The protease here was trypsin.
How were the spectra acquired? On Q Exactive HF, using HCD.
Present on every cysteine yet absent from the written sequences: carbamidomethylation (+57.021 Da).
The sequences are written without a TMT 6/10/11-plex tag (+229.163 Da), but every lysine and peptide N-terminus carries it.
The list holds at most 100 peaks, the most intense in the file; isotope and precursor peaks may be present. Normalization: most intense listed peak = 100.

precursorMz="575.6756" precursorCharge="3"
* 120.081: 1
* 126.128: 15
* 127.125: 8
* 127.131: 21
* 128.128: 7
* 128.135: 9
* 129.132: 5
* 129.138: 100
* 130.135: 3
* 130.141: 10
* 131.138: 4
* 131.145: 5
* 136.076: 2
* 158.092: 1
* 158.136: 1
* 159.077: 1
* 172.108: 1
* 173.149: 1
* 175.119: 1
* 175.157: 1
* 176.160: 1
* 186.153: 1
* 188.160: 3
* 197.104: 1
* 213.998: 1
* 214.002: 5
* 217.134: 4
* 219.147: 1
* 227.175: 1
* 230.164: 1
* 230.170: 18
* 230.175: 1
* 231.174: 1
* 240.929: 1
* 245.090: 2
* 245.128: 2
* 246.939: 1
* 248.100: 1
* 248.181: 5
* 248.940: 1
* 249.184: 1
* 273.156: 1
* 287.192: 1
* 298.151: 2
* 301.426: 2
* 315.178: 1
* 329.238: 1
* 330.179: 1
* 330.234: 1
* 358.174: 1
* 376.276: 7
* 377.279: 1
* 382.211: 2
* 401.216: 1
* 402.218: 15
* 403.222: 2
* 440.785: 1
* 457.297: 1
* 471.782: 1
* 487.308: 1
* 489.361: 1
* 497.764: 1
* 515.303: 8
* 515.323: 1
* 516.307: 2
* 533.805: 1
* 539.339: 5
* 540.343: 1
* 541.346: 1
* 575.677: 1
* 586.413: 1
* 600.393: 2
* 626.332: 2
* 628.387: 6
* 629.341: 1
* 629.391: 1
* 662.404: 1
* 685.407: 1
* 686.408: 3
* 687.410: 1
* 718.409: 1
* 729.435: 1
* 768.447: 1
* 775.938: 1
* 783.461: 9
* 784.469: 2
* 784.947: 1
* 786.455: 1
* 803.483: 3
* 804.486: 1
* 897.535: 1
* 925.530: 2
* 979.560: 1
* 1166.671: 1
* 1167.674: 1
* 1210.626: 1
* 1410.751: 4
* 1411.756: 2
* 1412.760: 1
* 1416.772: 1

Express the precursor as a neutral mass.
Neutral mass = 3 × (m/z − 1.00728) = 1724.005 Da.

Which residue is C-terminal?
Lysine (K).

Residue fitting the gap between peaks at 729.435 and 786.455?
Here the gap is 57.020, a match for glycine (G) with its residue mass of 57.021.

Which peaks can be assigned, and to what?
y1+ 376.276, y2+ 539.339, y3+ 686.408, y4+ 783.461, y9++ 662.404, b1+ 287.192, b2+ 402.218, b3+ 515.303, b4+ 628.387, b5+ 729.435, b6+ 786.455, b7++ 471.782, y6-NH3+ 979.560, b6-H2O+ 768.447, b7-NH3+ 925.530, a3+ 487.308, a4+ 600.393, parent+++ 575.677, internal TG 159.077, internal PF-CO 217.134, internal IL 227.175, internal PF 245.128, internal TGR 315.178, immonium F 120.081, immonium Y 136.076, whole tag 230.170, tag reporter 126.128, tag reporter 127.125, tag reporter 127.131, tag reporter 128.128, tag reporter 128.135, tag reporter 129.132, tag reporter 129.138, tag reporter 130.135, tag reporter 130.141, tag reporter 131.138, tag reporter 131.145, whole tag isotope 231.174, y1+ isotope 377.279, b2+ isotope 403.222, b3+ isotope 516.307, y2+ isotope 540.343, y2+ 2nd isotope 541.346, b4+ isotope 629.391, y3+ isotope 687.410, y4+ isotope 784.469

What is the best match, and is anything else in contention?
GDILTGRPFYK [0.99]

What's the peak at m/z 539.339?
For m/z 539.339, the assignment is y2+: the last 2 residues (YK), charge 1+.

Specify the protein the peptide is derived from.
Fibrillin-2 (Fbn2, Q61555), residues 1055 to 1065.

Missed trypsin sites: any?
No.